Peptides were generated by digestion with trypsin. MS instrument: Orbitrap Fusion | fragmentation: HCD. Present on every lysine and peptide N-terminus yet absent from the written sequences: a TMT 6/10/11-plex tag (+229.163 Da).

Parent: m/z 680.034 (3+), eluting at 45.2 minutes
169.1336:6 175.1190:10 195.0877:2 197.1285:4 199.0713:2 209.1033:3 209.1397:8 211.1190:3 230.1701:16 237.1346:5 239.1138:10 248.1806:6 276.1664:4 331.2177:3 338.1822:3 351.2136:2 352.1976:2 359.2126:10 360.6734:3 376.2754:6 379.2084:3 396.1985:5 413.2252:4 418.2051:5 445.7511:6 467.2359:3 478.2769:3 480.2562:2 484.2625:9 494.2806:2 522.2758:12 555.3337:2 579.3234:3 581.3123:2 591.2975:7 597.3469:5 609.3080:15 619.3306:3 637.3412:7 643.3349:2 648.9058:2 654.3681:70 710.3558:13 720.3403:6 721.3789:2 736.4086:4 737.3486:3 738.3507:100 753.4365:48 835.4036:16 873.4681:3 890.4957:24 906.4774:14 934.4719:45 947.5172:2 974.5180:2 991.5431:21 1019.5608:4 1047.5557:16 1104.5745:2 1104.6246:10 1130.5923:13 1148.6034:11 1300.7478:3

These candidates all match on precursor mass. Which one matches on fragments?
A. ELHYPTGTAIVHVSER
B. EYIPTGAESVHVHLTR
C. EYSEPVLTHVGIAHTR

C.

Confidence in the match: almost certain
Fragment matches: 738.3507 = b4, 654.3681 = y6, 753.4365 = y7, 934.4719 = b6, 890.4957 = y8, 991.5431 = y9, 835.4036 = b5, 1047.5557 = b7, 230.1701 = cleaved tag, 609.3080 = b3, 906.4774 = a6, 1130.5923 = b8-H2O, 710.3558 = a4, 522.2758 = b2, 1148.6034 = b8, 175.1190 = y1, 359.2126 = b1, 239.1138 = internal TH, 1104.6246 = y10, 484.2625 = y4, 209.1397 = internal HV-CO, 637.3412 = y6-NH3, 591.2975 = b3-H2O, 720.3403 = b4-H2O, 445.7511 = y8²⁺, 169.1336 = internal PV-CO, 597.3469 = y5, 237.1346 = internal HV, 396.1985 = y3-NH3, 197.1285 = internal PV, 413.2252 = y3, 736.4086 = y7-NH3, 276.1664 = y2, 1019.5608 = a7, 338.1822 = internal THV, 1300.7478 = y12, 379.2084 = internal GIAH, 209.1033 = internal AH, 211.1190 = internal TH-CO, 331.2177 = a1, 873.4681 = y8-NH3, 467.2359 = y4-NH3, 581.3123 = a3, 643.3349 = b9²⁺, 494.2806 = a2, 352.1976 = internal LTH, 974.5180 = y9-NH3, 721.3789 = b11²⁺